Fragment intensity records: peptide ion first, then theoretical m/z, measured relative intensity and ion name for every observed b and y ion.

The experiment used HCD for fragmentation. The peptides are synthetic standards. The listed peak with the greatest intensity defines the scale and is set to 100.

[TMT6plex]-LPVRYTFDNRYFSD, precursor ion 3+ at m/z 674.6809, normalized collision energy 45
134.045 8 y1
221.077 15 y2
343.254 100 b1
344.158 1 y5²⁺
348.242 8 b4²⁺
368.145 3 y3
429.774 1 b5²⁺
440.307 9 b2
480.297 6 b6²⁺
539.375 14 b3
553.832 3 b7²⁺
611.345 20 b8²⁺
668.367 8 b9²⁺
687.310 6 y5
801.353 24 y6
916.380 3 y7
1063.448 3 y8
1164.496 3 y9
1327.559 2 y10
1335.726 2 b9

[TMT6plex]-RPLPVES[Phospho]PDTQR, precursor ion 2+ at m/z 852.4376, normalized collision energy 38
175.119 39 y1
303.178 11 y2
386.271 71 b1
404.225 100 y3
461.290 3 b6²⁺
483.324 3 b2
519.252 3 y4
596.408 10 b3
616.305 66 y5
792.529 6 b5
921.572 19 b6

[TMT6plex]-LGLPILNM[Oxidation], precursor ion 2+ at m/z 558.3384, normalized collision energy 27
166.053 43 y1
280.096 79 y2
343.254 2 b1
393.180 24 y3
400.276 3 b2
513.360 60 b3
603.317 9 y5
610.413 5 b4
723.497 100 b5
836.581 73 b6
950.624 23 b7

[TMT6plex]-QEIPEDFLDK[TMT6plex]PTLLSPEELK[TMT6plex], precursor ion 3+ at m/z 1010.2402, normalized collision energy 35
120.081 2 F immonium
358.229 25 b1
376.276 33 y1
422.753 2 y5²⁺
487.271 100 b2
489.360 22 y2
600.355 83 b3
618.402 14 y3
697.408 3 b4
747.445 5 y4
826.451 9 b5
837.461 27 b10²⁺
844.498 59 y5
857.032 66 y11²⁺
885.988 3 b11²⁺
914.545 8 y12²⁺
931.530 44 y6
936.511 11 b12²⁺
941.478 33 b6
971.087 5 y13²⁺
993.053 12 b13²⁺
1044.614 39 y7
1049.595 11 b14²⁺
1088.546 8 b7
1093.111 11 b15²⁺
1102.135 5 y15²⁺
1157.698 11 y8
1201.630 6 b8
1206.159 5 b17²⁺
1215.183 30 y17²⁺
1258.746 6 y9
1270.680 5 b18²⁺
1271.725 8 y18²⁺
1316.657 44 b9
1327.223 3 b19²⁺
1336.246 3 y19²⁺
1355.798 41 y10
1673.915 3 b10

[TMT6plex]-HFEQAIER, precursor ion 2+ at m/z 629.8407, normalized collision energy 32
175.119 100 y1
304.162 8 y2
367.229 61 b1
386.203 47 b4²⁺
417.246 4 y3
421.722 60 b5²⁺
478.264 6 b6²⁺
488.283 8 y4
514.298 17 b2
542.785 8 b7²⁺
616.341 35 y5
643.340 34 b3
745.384 22 y6
771.399 23 b4
842.436 48 b5
892.452 82 y7
955.520 35 b6
1084.562 58 b7

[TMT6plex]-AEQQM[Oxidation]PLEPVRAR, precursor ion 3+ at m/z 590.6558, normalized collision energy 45
175.119 36 y1
201.632 2 y3²⁺
246.156 14 y2
251.166 1 y4²⁺
299.693 44 y5²⁺
301.207 42 b1
364.214 3 y6²⁺
402.257 18 y3
420.756 2 y7²⁺
430.250 84 b2
469.283 15 y8²⁺
501.326 2 y4
558.308 100 b3
598.378 36 y5
686.367 73 b4
727.421 9 y6
833.402 6 b5
840.505 5 y7
937.558 14 y8

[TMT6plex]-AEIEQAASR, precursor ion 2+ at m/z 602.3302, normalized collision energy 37
175.119 99 y1
262.151 11 y2
301.207 42 b1
333.188 10 y3
404.225 14 y4
430.250 79 b2
532.284 64 y5
543.334 68 b3
661.326 29 y6
672.377 100 b4
774.410 54 y7
800.435 78 b5
871.472 66 b6
903.453 48 y8
942.509 42 b7

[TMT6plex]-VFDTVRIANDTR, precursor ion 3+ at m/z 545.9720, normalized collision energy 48
175.119 47 y1
276.167 100 y2
329.239 26 b1
391.194 3 y3
474.279 2 b6²⁺
476.307 12 b2
505.237 1 y4
576.274 5 y5
591.334 41 b3
689.358 4 y6
692.382 13 b4
791.450 4 b5

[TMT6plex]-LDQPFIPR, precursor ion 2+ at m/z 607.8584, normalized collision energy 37
175.119 28 y1
272.172 34 y2
343.254 15 b1
385.256 5 y3
458.281 79 b2
532.324 3 y4
586.340 100 b3
629.377 25 y5
683.393 12 b4
757.436 83 y6
830.461 58 b5
872.462 19 y7
943.545 15 b6

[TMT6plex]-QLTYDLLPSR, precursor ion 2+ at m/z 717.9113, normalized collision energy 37
175.119 37 y1
262.151 3 y2
358.229 52 b1
359.204 28 y3
471.313 23 b2
472.288 11 y4
572.361 22 b3
585.372 92 y5
700.399 9 y6
735.424 7 b4
850.451 100 b5
863.462 8 y7
963.535 40 b6
964.510 33 y8
1076.619 15 b7
1077.594 28 y9
1260.704 7 b9

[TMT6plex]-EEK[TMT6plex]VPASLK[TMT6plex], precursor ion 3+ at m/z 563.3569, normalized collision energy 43
359.213 32 b1
372.744 2 y5²⁺
376.276 65 y1
422.279 2 y6²⁺
423.260 70 b3²⁺
472.794 39 b4²⁺
488.255 34 b2
489.360 21 y2
521.321 5 b5²⁺
556.839 15 b6²⁺
576.392 38 y3
600.355 18 b7²⁺
647.429 17 y4
656.897 4 b8²⁺
665.429 9 y8²⁺
744.482 100 y5
843.550 10 y6
845.513 15 b3
944.582 5 b4
1112.672 2 b6
1199.704 1 b7

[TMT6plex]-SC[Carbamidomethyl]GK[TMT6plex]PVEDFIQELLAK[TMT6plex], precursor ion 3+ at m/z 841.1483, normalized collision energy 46
317.202 9 b1
376.276 35 y1
446.260 16 b4²⁺
447.313 40 y2
477.233 7 b2
494.786 3 b5²⁺
534.254 7 b3
544.320 9 b6²⁺
560.397 22 y3
608.842 11 b7²⁺
666.355 100 b8²⁺
673.481 11 y4
739.889 17 b9²⁺
796.431 6 b10²⁺
802.524 6 y5
860.461 5 b11²⁺
891.512 9 b4
924.982 2 b12²⁺
930.582 4 y6
1087.633 1 b6
1331.703 4 b8
1478.771 1 b9

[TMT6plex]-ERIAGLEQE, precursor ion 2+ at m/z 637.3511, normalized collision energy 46
148.060 80 y1
276.119 20 y2
350.221 20 b4²⁺
359.213 75 b1
378.732 95 b5²⁺
435.274 40 b6²⁺
499.795 75 b7²⁺
515.314 65 b2
563.825 10 b8²⁺
628.398 10 b3
699.435 20 b4
756.457 100 b5
869.541 40 b6
915.489 25 y8
998.583 35 b7

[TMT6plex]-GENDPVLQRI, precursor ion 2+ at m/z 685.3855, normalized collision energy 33
287.192 2 b1
288.203 2 y2
416.234 4 b2
529.346 1 y4
530.277 2 b3
619.838 9 b9²⁺
645.304 100 b4
725.467 82 y6
742.357 1 b5
841.425 7 b6
954.509 5 b7
1082.568 1 b8